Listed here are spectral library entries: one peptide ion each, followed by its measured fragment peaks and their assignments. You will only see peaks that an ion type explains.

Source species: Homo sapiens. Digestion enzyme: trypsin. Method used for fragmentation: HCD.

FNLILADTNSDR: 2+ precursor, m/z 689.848
120.081	268	imm. F
175.118	170	y1+
245.089	72	b2-NH3+
262.117	999	b2+
375.202	294	b3+
592.265	375	y5+
707.288	82	y6+
778.324	293	y7+
891.410	442	y8+
1004.497	251	y9+
1117.581	68	y10+
Estimated probability: 99%

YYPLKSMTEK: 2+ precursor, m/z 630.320
129.102	203	y1-H2O+
130.086	66	y1-NH3+
136.076	999	imm. Y
147.113	110	y1+
183.149	172	internal PL-CO
211.144	83	internal PL
258.148	31	y2-H2O+
276.159	30	y2+
299.139	901	a2+
327.135	134	b2+
339.241	33	internal PLK
377.206	38	y3+
418.735	35	y7++
424.191	22	b3+
458.255	30	y8-H2O++
467.258	876	y8++
548.789	231	y9++
595.276	137	y5+
723.372	200	y6+
836.460	125	y7+
933.508	898	y8+
Estimated probability: 99%

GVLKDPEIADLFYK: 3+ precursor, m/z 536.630
102.055	167	imm. E
120.081	758	imm. F
129.102	999	a2+
130.087	115	y1-NH3+
136.076	505	imm. Y
147.113	224	y1+
157.097	140	b2+
185.092	60	internal DP-CO
185.128	134	internal IA
201.124	215	internal DL-CO
213.086	79	internal DP
227.103	85	internal PE
229.119	103	internal DL
242.186	102	a3+
300.155	140	internal IAD
310.176	248	y2+
357.213	129	internal LKD
447.226	69	internal ADLF
457.245	159	y3+
470.225	88	internal KDPE
513.305	197	b5+
570.329	176	y4+
685.355	255	y5+
739.399	508	b7+
756.394	473	y6+
869.476	159	y7+
1095.572	127	y9+
Estimated probability: 99%

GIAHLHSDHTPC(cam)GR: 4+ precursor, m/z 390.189
110.071	435	imm. H
143.118	989	a2+
171.113	93	b2+
175.119	239	y1+
181.108	194	internal AH-CO
209.103	594	internal AH
223.155	141	internal HL-CO
225.098	132	internal HS
232.140	70	y2+
245.115	190	y4++
251.150	259	internal HL
322.187	239	internal IAH
340.125	92	internal HSD
355.163	109	y6-H2O++
364.167	89	y6++
375.145	74	y3-NH3+
385.688	236	parent-H2O++++
392.171	195	y3+
453.209	56	internal LHSD
456.193	68	y8-H2O++
472.197	80	y4-NH3+
489.223	999	y4+
524.721	187	y9-H2O++
533.726	137	y9++
572.258	58	y5-H2O+
581.264	101	y10-H2O++
590.269	367	y5+
709.317	70	y6-H2O+
727.328	99	y6+
929.386	112	y8+
Estimated probability: 99%